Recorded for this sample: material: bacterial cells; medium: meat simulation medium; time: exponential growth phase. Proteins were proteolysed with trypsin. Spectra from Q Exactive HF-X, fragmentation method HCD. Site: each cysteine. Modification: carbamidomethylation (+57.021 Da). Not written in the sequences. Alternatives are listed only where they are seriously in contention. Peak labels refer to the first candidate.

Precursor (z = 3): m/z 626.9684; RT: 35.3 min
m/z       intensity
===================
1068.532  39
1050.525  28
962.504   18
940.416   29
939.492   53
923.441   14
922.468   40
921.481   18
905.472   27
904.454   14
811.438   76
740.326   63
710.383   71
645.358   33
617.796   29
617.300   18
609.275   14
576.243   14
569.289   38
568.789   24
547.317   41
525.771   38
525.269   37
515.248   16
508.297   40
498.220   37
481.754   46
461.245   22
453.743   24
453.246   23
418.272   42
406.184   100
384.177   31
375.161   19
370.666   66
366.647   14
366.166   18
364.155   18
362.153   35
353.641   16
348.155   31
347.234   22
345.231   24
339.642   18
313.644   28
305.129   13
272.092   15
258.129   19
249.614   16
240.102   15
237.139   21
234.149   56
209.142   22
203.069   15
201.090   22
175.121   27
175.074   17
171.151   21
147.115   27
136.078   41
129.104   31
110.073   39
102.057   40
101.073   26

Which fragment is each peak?
147.115 y1 +K | 234.149 y2 +S | 347.234 y3 +L | 418.272 y4 +A | 547.317 y5 +E | 710.383 y6 +Y | 811.438 y7 +T | 939.492 y8 +Q | 1068.532 y9 +E | 237.139 b2 +HV | 384.177 b3 +M[Oxidation] | 498.220 b4 +N | 249.614 b4++ | 313.644 b5++ +Q | 740.326 b6 +N | 370.666 b6++ | 406.184 b7++ +A | 940.416 b8 +E | 129.104 y1-H2O | 921.481 y8-H2O | 922.468 y8-NH3 | 461.245 y8-H2O++ | 1050.525 y9-H2O | 525.771 y9-H2O++ | 366.166 b3-H2O | 305.129 b5-NH3++ | 362.153 b6-NH3++ | 209.142 a2 | 201.090 int(AE) | 364.155 int(YEA) | 101.073 imm. Q | 102.057 imm. E | 110.073 imm. H | 136.078 imm. Y

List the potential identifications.
HVM[Oxidation]NQNAEQTYEALSK [very high]
Further peaks fit a co-eluting peptide: DSSGPYHYGLR [z=2] - 175.121 y1 | 203.069 b2 | 345.231 y3 | 508.297 y4 | 645.358 y5 | 905.472 y7 | 962.504 y8